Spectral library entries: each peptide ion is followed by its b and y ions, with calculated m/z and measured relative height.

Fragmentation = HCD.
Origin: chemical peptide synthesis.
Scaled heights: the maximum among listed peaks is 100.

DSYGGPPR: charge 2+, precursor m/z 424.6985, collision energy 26
-----
mass=175.119, height=3 "y1"
mass=203.066, height=9 "b2"
mass=213.627, height=1 "y4++"
mass=272.172, height=2 "y2"
mass=323.669, height=13 "y6++"
mass=366.130, height=1 "b3"
mass=367.185, height=1 "y7++"
mass=369.224, height=11 "y3"
mass=423.151, height=1 "b4"
mass=426.246, height=25 "y4"
mass=480.173, height=1 "b5"
mass=483.267, height=100 "y5"
mass=646.331, height=25 "y6"
mass=733.363, height=1 "y7"
-----

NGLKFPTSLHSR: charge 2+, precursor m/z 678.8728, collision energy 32
-----
mass=172.072, height=20 "b2"
mass=175.119, height=31 "y1"
mass=285.156, height=25 "b3"
mass=399.210, height=5 "y3"
mass=399.217, height=5 "y7++"
mass=413.251, height=4 "b4"
mass=536.799, height=8 "y9++"
mass=560.319, height=21 "b5"
mass=621.851, height=4 "y11++"
mass=700.374, height=4 "y6"
mass=797.426, height=100 "y7"
mass=944.495, height=69 "y8"
mass=1072.590, height=24 "y9"
mass=1182.627, height=9 "b11"
-----

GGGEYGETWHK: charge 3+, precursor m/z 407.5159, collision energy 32
-----
mass=115.050, height=77 "b2"
mass=147.113, height=28 "y1"
mass=172.072, height=11 "b3"
mass=235.629, height=3 "y3++"
mass=284.172, height=70 "y2"
mass=286.153, height=11 "y4++"
mass=301.114, height=5 "b4"
mass=350.674, height=3 "y5++"
mass=379.185, height=34 "y6++"
mass=460.717, height=86 "y7++"
mass=464.178, height=3 "b5"
mass=470.251, height=26 "y3"
mass=525.238, height=4 "y8++"
mass=553.749, height=7 "y9++"
mass=571.299, height=49 "y4"
mass=700.341, height=20 "y5"
mass=757.363, height=100 "y6"
mass=920.426, height=30 "y7"
-----

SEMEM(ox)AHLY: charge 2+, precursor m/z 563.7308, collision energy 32
-----
mass=182.081, height=22 "y1"
mass=217.082, height=100 "b2"
mass=295.165, height=7 "y2"
mass=348.122, height=6 "b3"
mass=432.224, height=26 "y3"
mass=455.694, height=8 "y7++"
mass=477.165, height=3 "b4"
mass=503.261, height=15 "y4"
mass=650.297, height=24 "y5"
mass=779.339, height=40 "y6"
mass=832.296, height=3 "b7"
mass=910.380, height=54 "y7"
mass=1039.422, height=2 "y8"
-----

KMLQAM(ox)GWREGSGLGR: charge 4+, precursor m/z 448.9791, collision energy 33
-----
mass=173.116, height=1 "y3++"
mass=175.119, height=42 "y1"
mass=232.140, height=15 "y2"
mass=251.146, height=7 "b4++"
mass=260.143, height=2 "b2"
mass=286.665, height=1 "b5++"
mass=345.224, height=5 "y3"
mass=373.227, height=8 "b3"
mass=402.246, height=11 "y4"
mass=416.225, height=8 "y8++"
mass=489.278, height=3 "y5"
mass=501.285, height=8 "b4"
mass=509.265, height=15 "y9++"
mass=537.776, height=100 "y10++"
mass=546.299, height=6 "y6"
mass=572.323, height=14 "b5"
mass=611.293, height=13 "y11++"
mass=646.812, height=5 "y12++"
mass=675.342, height=6 "y7"
-----

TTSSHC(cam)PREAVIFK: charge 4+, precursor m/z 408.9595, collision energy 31
-----
mass=147.113, height=100 "y1"
mass=203.103, height=15 "b2"
mass=204.136, height=5 "y3++"
mass=294.181, height=71 "y2"
mass=407.265, height=16 "y3"
mass=419.557, height=39 "y10+++"
mass=448.568, height=25 "y11+++"
mass=464.209, height=6 "b8++"
mass=477.578, height=37 "y12+++"
mass=480.287, height=44 "y8++"
mass=511.261, height=26 "y13+++"
mass=514.226, height=16 "b5"
mass=528.730, height=5 "b9++"
mass=560.303, height=49 "y9++"
mass=564.249, height=26 "b10++"
mass=613.783, height=6 "b11++"
mass=628.832, height=38 "y10++"
mass=672.348, height=37 "y11++"
mass=715.864, height=16 "y12++"
mass=959.567, height=7 "y8"
mass=1127.490, height=3 "b10"
-----

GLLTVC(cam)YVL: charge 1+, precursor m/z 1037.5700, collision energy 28
-----
mass=171.113, height=15 "b2"
mass=284.197, height=25 "b3"
mass=385.245, height=100 "b4"
mass=484.313, height=64 "b5"
mass=554.264, height=62 "y4"
mass=644.344, height=24 "b6"
mass=807.407, height=68 "b7"
mass=906.475, height=40 "b8"
-----